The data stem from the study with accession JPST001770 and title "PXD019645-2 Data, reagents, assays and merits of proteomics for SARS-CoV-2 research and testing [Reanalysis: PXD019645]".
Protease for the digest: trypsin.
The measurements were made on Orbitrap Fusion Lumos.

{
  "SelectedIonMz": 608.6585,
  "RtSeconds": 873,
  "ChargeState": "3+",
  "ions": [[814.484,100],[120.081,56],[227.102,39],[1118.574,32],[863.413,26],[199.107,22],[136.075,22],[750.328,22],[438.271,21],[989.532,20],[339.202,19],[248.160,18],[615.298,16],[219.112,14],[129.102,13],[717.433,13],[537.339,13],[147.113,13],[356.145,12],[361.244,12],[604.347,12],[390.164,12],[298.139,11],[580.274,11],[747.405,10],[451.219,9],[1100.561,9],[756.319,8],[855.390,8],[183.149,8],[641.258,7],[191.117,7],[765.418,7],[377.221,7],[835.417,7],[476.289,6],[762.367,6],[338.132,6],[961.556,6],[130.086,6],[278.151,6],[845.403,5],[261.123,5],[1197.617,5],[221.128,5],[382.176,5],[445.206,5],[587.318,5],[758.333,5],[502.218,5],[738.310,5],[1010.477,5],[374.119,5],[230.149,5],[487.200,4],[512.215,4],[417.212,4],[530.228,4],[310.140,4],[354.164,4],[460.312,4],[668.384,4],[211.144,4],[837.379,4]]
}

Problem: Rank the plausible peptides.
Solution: TFKDEELFPLQVVMK, very strong

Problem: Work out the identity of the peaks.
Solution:
m/z 814.484: y7
m/z 120.081: immonium F
m/z 863.413: b7
m/z 750.328: b6
m/z 438.271: int(PLQV)
m/z 339.202: int(PLQ)
m/z 129.102: y1-H2O
m/z 717.433: y6
m/z 537.339: int(PLQVV)
m/z 147.113: y1
m/z 604.347: y5
m/z 377.221: b3
m/z 835.417: a7
m/z 476.289: y4
m/z 961.556: y8
m/z 130.086: y1-NH3
m/z 278.151: y2
m/z 845.403: b7-H2O
m/z 261.123: y2-NH3
m/z 221.128: a2
m/z 587.318: y5-NH3
m/z 1010.477: b8
m/z 374.119: int(DEE)
m/z 487.200: int(DEEL)
m/z 668.384: int(PLQVVM)

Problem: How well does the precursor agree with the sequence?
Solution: The m/z calculates to 608.6586, so the error is -0.1 ppm.